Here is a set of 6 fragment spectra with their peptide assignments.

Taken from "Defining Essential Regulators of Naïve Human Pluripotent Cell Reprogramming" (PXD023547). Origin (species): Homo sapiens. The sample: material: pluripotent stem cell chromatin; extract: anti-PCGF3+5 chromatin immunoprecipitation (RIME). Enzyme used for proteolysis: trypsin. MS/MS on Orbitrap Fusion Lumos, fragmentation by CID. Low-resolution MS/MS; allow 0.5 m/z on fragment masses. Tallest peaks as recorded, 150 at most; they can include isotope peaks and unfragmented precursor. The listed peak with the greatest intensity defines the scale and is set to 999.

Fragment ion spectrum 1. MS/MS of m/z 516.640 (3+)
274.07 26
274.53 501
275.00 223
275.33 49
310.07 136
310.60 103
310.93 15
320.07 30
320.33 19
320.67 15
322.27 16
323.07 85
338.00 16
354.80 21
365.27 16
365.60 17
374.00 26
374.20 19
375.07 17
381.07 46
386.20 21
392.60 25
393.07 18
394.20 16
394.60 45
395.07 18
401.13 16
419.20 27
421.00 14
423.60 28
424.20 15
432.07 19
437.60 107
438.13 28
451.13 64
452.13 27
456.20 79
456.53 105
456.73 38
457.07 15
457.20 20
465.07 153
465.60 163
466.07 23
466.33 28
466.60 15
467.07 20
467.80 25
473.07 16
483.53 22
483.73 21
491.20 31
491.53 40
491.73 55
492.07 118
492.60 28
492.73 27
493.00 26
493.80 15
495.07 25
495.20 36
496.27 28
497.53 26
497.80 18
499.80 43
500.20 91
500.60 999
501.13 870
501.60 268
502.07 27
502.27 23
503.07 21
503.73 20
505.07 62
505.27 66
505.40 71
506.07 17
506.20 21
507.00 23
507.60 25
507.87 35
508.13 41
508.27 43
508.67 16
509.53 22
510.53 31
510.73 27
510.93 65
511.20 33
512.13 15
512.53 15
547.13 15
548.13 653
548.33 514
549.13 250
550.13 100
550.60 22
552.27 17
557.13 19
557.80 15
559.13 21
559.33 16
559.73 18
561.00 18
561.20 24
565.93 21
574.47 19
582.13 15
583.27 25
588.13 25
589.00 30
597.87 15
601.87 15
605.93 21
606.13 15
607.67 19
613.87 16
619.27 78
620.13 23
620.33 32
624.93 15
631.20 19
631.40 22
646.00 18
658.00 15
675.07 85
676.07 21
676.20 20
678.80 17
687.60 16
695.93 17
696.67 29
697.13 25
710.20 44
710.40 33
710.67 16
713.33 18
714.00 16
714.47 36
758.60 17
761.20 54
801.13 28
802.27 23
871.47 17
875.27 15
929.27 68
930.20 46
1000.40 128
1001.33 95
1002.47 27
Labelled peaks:
y1 +K(tmtpro): 451.13
y2 +P: 548.33
y2^2+: 274.53
y3 +A: 619.27
y3^2+: 310.07
b6^2+: 465.60
b7 +A: 1000.40
b7^2+: 500.60
y3 iso1: 620.13
b7 iso1: 1001.33
Possible sequences:
1. (tmtpro)-SPSQPQAPK(tmtpro) (probable, 90%)
Formula: C56[13C]14H116N14[15N]4O20; Intensity explained: 29%

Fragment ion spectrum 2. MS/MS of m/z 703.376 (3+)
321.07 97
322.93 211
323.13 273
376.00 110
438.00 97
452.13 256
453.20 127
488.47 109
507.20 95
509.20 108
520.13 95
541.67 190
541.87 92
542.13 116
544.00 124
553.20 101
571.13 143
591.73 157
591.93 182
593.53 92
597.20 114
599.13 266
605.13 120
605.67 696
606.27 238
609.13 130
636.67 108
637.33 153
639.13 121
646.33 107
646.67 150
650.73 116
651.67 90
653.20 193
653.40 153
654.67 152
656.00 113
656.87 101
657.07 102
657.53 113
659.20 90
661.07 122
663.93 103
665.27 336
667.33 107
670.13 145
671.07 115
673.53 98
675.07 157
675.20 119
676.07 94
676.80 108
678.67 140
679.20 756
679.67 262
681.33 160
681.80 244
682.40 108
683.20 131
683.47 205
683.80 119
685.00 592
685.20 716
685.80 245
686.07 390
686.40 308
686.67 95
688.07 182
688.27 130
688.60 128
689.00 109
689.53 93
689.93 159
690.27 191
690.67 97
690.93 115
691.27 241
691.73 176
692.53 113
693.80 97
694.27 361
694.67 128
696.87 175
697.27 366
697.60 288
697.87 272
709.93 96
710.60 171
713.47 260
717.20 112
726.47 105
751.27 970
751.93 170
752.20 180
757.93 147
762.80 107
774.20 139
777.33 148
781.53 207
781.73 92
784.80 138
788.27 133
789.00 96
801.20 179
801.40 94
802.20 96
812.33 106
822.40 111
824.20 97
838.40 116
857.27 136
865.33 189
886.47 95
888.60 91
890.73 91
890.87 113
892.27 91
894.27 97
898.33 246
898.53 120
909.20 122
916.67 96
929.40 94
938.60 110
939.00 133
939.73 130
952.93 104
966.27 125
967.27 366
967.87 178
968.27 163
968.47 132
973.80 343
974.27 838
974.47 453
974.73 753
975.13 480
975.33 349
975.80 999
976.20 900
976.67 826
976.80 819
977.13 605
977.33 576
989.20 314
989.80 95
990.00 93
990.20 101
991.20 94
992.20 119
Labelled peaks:
y4: 507.20
y6 +PF: 751.27
y7 +F: 898.33
y11^2+: 683.47
b8^2+: 541.87
b9^2+ +Q: 605.67
b10^2+ +F: 679.20
b15^2+: 967.27
precursor-H2O^3+: 697.27
Possible sequences:
1. (tmtpro)-RPAGGPQNQFPFQFGR (secure, 99%)
Formula: C90[13C]7H143N27[15N]2O24; Intensity explained: 12%

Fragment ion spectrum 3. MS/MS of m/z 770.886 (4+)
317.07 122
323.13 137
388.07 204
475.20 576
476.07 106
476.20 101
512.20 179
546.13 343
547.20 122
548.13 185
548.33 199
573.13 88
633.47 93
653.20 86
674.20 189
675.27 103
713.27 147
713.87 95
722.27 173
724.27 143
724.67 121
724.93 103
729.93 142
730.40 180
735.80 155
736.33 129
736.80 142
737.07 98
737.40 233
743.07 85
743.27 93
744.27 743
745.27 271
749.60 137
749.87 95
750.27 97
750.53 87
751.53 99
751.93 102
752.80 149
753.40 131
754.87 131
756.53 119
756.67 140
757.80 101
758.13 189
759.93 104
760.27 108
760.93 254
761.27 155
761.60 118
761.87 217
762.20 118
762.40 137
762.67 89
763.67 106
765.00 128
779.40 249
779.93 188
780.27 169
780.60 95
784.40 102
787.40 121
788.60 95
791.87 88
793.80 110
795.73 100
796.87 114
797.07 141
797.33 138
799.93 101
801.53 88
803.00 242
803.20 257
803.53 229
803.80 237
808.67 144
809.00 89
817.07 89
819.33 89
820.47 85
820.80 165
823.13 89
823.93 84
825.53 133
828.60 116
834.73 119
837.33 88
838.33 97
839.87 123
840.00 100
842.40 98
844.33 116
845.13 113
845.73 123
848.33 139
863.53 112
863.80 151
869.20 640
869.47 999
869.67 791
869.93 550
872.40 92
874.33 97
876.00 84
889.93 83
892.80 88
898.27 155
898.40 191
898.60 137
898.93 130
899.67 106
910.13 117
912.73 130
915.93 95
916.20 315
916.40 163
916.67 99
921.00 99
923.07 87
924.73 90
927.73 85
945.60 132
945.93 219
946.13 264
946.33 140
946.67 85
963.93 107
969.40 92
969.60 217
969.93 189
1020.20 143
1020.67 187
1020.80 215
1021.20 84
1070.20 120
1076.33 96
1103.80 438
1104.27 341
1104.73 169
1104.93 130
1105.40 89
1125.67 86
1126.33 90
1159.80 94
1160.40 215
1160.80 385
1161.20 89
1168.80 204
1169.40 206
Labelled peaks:
y3 +AAR: 317.07
y4 +A: 388.07
y5 +S: 475.20
y6 +A: 546.13
y7 +Q: 674.20
y8 +S: 761.27
y9 +L: 874.33
y17^2+: 898.93
b3 +(tmtpro)-ATA: 548.13
b5 +PV: 744.27
b19^2+: 1103.80
b20^2+ +L: 1160.80
y5 iso1: 476.07
y6 iso1: 547.20
y7 iso1: 675.27
b5 iso1: 745.27
Possible sequences:
1. (tmtpro)-ATAPVPTVGEGYGYGHESELSQASAAAR (probable, 90%)
Formula: C127[13C]7H207N35[15N]2O46; Intensity explained: 17%

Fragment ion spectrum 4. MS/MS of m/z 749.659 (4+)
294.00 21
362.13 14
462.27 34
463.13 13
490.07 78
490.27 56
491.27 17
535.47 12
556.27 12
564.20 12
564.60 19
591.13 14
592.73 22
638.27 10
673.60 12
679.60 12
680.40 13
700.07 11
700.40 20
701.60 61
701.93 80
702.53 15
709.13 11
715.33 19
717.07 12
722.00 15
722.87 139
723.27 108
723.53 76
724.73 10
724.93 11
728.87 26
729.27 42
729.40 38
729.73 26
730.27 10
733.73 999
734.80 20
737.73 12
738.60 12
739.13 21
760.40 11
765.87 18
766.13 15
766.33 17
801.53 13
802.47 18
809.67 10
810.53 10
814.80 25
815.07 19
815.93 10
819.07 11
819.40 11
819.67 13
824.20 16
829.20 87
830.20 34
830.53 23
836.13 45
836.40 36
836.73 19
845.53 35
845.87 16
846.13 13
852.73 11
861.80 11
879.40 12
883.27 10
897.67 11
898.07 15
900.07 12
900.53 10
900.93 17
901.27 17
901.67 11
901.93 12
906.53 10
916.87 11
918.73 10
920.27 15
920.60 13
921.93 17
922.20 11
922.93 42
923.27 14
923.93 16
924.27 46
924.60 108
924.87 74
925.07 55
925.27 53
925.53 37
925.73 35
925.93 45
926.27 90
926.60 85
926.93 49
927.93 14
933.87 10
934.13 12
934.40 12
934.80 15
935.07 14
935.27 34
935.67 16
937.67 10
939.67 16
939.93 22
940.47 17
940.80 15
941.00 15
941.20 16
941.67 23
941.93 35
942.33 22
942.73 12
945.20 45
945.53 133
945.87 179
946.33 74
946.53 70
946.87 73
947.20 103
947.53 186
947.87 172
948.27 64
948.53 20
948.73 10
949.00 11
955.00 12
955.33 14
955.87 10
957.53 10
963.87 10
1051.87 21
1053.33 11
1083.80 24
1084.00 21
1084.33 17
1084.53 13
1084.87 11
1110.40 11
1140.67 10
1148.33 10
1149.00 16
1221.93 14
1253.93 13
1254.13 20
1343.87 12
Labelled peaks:
y16^2+: 1084.00
y16^3+: 723.27
b2 +(tmtpro)-GQ: 490.07
b5 +PLE: 829.20
b8^2+ +PK(tmtpro)V: 729.40
b6 or b11-H2O^2+: 926.27
b5 iso1: 830.20
Possible sequences:
1. (tmtpro)-GQPLEPK(tmtpro)VYTM(ox)GPPREELSSR (probable, 90%)
Formula: C119[13C]14H217N31[15N]4O40S; Intensity explained: 8%

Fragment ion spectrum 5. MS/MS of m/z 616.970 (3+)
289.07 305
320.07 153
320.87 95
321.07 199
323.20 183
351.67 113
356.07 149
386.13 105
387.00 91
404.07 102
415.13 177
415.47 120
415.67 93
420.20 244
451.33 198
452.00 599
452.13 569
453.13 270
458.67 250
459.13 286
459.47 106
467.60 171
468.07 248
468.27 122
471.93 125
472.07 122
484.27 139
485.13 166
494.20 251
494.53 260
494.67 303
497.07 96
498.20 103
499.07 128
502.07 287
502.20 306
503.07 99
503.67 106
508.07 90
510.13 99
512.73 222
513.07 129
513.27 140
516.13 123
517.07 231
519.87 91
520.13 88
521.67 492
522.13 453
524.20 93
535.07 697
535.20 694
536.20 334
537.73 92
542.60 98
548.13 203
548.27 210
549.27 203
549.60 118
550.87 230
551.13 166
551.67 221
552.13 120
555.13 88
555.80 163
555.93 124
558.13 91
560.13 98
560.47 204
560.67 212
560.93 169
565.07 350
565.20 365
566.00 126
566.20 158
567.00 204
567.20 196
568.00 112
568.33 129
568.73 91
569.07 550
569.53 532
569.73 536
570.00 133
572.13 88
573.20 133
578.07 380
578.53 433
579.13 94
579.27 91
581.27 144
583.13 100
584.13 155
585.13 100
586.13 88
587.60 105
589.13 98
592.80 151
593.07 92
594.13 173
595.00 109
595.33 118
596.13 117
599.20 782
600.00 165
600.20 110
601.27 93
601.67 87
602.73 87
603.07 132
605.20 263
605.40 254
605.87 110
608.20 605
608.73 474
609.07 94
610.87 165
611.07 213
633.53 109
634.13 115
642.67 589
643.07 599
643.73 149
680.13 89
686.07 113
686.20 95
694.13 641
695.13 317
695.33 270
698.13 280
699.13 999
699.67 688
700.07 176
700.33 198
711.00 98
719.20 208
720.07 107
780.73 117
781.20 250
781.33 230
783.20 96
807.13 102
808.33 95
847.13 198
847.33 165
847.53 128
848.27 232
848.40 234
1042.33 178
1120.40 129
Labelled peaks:
y2 +NR: 289.07
y3 +Y: 452.00
y4 +L: 565.20
y5 +E: 694.13
y9^2+: 569.73
b1 +(tmtpro)-D: 420.20
b2 +Y: 583.13
b6: 1042.33
b6^2+: 521.67
b7^2+ +L: 578.53
b8^2+ +E: 643.07
b9^2+ +L: 699.13
y4 iso1: 566.00
y5 iso1: 695.13
Possible sequences:
1. (tmtpro)-DYQDDTLELYNR (probable, 90%)
Formula: C74[13C]7H122N18[15N]2O29; Intensity explained: 18%

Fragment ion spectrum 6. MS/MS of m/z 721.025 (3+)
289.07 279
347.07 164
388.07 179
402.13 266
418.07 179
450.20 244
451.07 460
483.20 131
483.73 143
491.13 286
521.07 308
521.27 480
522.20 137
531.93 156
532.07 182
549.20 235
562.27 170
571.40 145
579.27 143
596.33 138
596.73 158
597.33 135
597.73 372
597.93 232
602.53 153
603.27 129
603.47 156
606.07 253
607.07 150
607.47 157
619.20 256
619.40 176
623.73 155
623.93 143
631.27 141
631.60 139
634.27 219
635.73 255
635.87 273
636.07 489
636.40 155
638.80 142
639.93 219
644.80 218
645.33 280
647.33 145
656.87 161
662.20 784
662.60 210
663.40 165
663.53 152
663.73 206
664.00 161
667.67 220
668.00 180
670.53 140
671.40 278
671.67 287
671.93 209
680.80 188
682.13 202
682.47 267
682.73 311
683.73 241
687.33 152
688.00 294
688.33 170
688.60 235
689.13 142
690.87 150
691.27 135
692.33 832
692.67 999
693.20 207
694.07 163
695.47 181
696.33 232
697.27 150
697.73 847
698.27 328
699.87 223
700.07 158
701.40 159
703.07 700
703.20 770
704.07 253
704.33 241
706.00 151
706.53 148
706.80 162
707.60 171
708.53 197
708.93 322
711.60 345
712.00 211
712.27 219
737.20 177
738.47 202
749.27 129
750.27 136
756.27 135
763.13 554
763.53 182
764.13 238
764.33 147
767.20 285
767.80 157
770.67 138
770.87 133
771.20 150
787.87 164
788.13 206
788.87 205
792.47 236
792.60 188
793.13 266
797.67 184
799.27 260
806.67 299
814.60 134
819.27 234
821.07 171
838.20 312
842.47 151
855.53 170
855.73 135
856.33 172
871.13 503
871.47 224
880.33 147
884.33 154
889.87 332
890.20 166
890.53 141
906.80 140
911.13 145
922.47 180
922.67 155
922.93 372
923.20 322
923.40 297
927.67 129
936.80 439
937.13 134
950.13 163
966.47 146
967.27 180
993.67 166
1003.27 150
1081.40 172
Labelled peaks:
y2 +NR: 289.07
y3 +L: 402.13
y4 +M(ox): 549.20
y5 +S: 636.07
y7 +AM: 838.20
y11^2+: 671.93
b6: 966.47
b8^2+ +DL: 597.73
b9^2+ +E: 662.20
b10^2+ +A: 697.73
b11^2+ +M: 763.13
b14^2+ +SM(ox)L: 936.80
Possible sequences:
1. (tmtpro)-LSENAFDLEAMSM(ox)LNR (probable, 90%)
Formula: C85[13C]7H150N22[15N]2O31S2; Intensity explained: 14%